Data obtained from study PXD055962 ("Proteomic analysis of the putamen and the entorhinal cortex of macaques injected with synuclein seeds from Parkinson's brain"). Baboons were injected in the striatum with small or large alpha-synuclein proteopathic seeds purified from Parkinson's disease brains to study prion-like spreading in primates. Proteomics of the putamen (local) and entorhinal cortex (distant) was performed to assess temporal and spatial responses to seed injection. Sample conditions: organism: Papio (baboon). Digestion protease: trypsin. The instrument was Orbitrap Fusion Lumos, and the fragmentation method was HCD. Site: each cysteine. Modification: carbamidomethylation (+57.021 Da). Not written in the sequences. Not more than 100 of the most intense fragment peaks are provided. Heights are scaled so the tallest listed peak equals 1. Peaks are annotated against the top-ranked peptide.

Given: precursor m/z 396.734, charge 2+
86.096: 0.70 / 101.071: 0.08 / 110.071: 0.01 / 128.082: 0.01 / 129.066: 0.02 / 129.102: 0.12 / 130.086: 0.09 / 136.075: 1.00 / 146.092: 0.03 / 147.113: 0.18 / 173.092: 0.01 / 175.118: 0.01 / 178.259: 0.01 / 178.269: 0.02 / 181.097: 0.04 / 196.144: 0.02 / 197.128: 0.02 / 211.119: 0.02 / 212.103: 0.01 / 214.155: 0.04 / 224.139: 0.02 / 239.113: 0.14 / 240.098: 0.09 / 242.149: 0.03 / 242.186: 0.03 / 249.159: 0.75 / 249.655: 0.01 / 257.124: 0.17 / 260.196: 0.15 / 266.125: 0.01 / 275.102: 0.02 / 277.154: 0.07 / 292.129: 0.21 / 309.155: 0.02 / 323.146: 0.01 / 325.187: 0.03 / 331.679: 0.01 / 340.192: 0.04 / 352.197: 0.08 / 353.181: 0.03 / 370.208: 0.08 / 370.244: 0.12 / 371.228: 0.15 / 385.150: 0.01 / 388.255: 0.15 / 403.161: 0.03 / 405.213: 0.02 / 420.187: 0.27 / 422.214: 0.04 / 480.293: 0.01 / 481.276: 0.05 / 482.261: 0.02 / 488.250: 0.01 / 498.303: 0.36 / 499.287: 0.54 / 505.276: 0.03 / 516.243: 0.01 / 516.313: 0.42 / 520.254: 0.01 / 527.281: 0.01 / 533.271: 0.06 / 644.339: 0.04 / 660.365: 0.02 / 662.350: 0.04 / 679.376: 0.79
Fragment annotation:
- 147.113: y1+ +K
- 260.196: y2+ +I
- 388.255: y3+ +Q
- 516.313: y5+ +GA
- 679.376: y6+ +Y
- 340.192: y6++
- 277.154: b2+ +LY
- 405.213: b4+ +GA
- 533.271: b5+ +Q
- 129.102: y1-H2O+
- 130.086: y1-NH3+
- 242.186: y2-H2O+
- 370.244: y3-H2O+
- 371.228: y3-NH3+
- 499.287: y5-NH3+
- 662.350: y6-NH3+
- 331.679: y6-NH3++
- 516.243: b5-NH3+
- 249.159: a2+
- 505.276: a5+
- 129.066: GA internal
- 214.155: QI-CO internal
- 242.149: QI internal
- 257.124: GAQ internal
- 292.129: YGA internal
- 370.208: GAQI internal
- 420.187: YGAQ internal
- 86.096: imm. L/I
- 101.071: imm. Q
- 136.075: imm. Y
Call: LYGAQIK
Reliability: high
Runners-up: none
PTMs: none
Elemental formula: C37H61N9O10
Calculated mass: 791.4541 Da
Bond coverage: 5 of 6
Protein match: CBY1 interacting BAR domain containing 2 (CIBAR2, A0A8I5P3B0)
Neutral mass: 791.453 Da